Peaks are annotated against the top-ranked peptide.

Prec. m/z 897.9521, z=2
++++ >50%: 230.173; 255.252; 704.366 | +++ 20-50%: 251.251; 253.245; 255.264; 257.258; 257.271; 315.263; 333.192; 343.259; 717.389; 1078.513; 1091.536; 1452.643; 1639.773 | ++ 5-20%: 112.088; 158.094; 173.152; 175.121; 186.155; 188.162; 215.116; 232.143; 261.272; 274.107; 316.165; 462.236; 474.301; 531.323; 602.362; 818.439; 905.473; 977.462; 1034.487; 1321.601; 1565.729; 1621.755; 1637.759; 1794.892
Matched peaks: y1 at 175.12, y2 at 232.14, y3 at 333.19, y4 at 462.24, y6 at 704.37, y9 at 977.46, y10 at 1078.51, y13 at 1321.60, y14 at 1452.64, b1 at 343.26, b2 at 474.30, b3 at 531.32, b4 at 602.36, b5 at 717.39, b6 at 818.44, b7 at 905.47, b9 at 1091.54, y1-NH3 at 158.09, y2-NH3 at 215.12, y3-NH3 at 316.17, a1 at 315.26, p at 1794.89, SAD internal at 274.11, imm(R-NH3) at 112.09, whole tag at 230.17
First choice: (+229.16)-IMGADTSADLEETGR
Match probability: 90%
Mods: a TMT 6/10/11-plex tag on the N-terminus; Elemental formula: C70[13C]4H124N19[15N]O29S; Matched intensity: 60%; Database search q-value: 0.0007; Stretches of unproven order: A8-D9, L10-E11

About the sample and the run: The sample derives from Cyprinodon variegatus. Recorded for this sample: run type: fraction series; material: liver; sex: male; TMT mix: 5 ethinyl estradiol 100 ng/L pools and 5 solvent control (DMSO) pools; time: 7 days exposure. Protease for the digest: trypsin. Instrument used: LTQ Orbitrap Elite.